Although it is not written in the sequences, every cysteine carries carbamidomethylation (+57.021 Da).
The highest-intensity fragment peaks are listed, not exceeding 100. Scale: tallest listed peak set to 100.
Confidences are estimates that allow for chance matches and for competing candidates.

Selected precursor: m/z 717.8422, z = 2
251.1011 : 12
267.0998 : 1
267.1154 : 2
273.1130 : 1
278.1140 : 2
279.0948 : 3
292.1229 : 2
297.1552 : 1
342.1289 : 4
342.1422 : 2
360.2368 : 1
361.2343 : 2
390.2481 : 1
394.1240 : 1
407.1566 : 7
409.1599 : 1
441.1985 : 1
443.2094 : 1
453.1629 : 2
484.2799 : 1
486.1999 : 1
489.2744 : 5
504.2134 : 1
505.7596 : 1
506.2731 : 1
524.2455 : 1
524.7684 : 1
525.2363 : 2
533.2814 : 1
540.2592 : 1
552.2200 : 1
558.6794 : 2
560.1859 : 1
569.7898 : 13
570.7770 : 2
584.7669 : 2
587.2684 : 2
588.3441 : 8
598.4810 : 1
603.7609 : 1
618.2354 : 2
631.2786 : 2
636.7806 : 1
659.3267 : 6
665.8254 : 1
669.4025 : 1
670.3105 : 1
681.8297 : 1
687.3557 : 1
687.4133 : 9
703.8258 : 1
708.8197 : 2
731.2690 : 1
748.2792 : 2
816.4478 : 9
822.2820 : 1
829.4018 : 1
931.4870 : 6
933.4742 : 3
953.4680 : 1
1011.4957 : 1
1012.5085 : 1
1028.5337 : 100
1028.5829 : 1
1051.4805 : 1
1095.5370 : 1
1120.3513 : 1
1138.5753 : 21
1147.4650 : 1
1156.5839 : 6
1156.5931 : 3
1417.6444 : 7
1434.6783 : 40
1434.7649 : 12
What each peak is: 360.2368 y(3) +KGR, 489.2744 y(4) +E, 588.3441 y(5) +V, 687.4133 y(6) +V, 816.4478 y(7) +E, 931.4870 y(8) +D, 1028.5337 y(9) +P, 1156.5931 y(10) +Q, 279.0948 b(2) +DY, 407.1566 b(3) +Q, 504.2134 b(4) +P, 748.2792 b(6) +DE, 669.4025 y(6)-H2O, 1011.4957 y(9)-NH3, 505.7596 y(9)-H2O 2+, 1138.5753 y(10)-H2O, 569.7898 y(10)-H2O 2+, 486.1999 b(4)-H2O, 251.1011 a(2), 1434.6783 p, 342.1289 internal PDE, 441.1985 internal PDEV, 443.2094 internal DEVV
Best match: DYQPDEVVEKGR (confidence 99%)
Modified residues: none | Chemical formula: C61H95N17O23 | Theoretical neutral mass: 1433.6787 Da | Error: -6.1 ppm | Bond coverage: 8 of 11 | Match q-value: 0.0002 | From protein: Glutamate synthase [NADPH] large chain (gltB, P09831) | Protein positions: 379-390 | Measured neutral mass: 1433.670 Da | Termini: one end was not made by the enzyme

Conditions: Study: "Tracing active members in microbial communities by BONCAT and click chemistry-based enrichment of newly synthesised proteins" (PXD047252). The study covers Saccharomyces cerevisiae and Escherichia coli str. K-12 substr. W3110. Conditions of this sample: extract: newly synthesised protein eluate (amino acid-blocked streptavidin beads). Peptides were generated by digestion with trypsin. Measured on Bruker Daltonics timsTOF series.